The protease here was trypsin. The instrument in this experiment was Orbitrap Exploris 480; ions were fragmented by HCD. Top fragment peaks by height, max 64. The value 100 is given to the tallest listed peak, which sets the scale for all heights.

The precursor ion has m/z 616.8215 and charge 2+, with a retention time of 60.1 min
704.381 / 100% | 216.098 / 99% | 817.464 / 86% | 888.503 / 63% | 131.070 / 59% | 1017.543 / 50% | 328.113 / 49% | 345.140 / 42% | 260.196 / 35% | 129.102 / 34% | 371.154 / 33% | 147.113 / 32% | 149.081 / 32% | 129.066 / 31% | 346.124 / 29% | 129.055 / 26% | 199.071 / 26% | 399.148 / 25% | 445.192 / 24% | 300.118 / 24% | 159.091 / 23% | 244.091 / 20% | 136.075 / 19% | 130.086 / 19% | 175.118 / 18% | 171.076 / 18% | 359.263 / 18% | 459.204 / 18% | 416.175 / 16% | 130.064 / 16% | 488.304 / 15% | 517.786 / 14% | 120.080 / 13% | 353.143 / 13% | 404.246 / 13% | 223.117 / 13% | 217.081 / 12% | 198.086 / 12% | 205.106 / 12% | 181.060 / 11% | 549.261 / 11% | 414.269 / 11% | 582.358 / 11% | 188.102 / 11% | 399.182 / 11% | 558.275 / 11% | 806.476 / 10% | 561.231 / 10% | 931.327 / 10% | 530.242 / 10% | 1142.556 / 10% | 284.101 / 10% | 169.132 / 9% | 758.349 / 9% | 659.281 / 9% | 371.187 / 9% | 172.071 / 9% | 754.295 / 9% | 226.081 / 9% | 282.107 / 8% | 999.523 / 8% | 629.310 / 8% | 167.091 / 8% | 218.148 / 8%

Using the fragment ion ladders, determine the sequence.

Precursor neutral mass is 1231.628 Da (m/z 616.8215, charge state 2+).

The y series goes from the C-terminus, and its starting value is water plus a proton (19.018):
y1 147.113: +128.095 = K
y2 260.196: +113.083 = L/I
y3 359.263: +99.067 = V
y4 488.304: +129.041 = E
y6 704.381: +216.077 = possibly D + T, or E + S (order not shown)
y7 817.464: +113.083 = L/I
y8 888.503: +71.039 = A
y9 1017.543: +129.040 = E
From the last y ion to the whole peptide (MH+): 215.09 = possibly N + T, or Q + S (order not shown)

Here is the b series, read from the N-terminus and starting from a proton (1.007):
b2 216.098: +215.091 = possibly N + T, or Q + S (order not shown)
b3 345.140: +129.042 = E
b4 416.175: +71.035 = A

Combined: [215.091]EAL[216.077]EVLK. These steps give only the mass of each gap. L stands for leucine or isoleucine, which have the same mass.

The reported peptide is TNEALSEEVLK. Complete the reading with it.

Gap 215.091 -> TN (215.091)
Gap 216.077 -> SE (216.075)
The whole peptide comes to 1231.630 Da, against 1231.628 measured.

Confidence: 0.99
Fragment assignments: 147.113 -> y1 | 260.196 -> y2 | 359.263 -> y3 | 488.304 -> y4 | 704.381 -> y6 | 817.464 -> y7 | 888.503 -> y8 | 1017.543 -> y9 | 216.098 -> b2 | 345.140 -> b3 | 416.175 -> b4 | 129.102 -> y1-H2O | 130.086 -> y1-NH3 | 999.523 -> y9-H2O | 198.086 -> b2-H2O | 199.071 -> b2-NH3 | 328.113 -> b3-NH3 | 399.148 -> b4-NH3 | 188.102 -> a2 | 217.081 -> internal-SE | 226.081 -> internal-NE-H2O | 244.091 -> internal-NE | 346.124 -> internal-SEE | 445.192 -> internal-SEEV | 459.204 -> internal-LSEE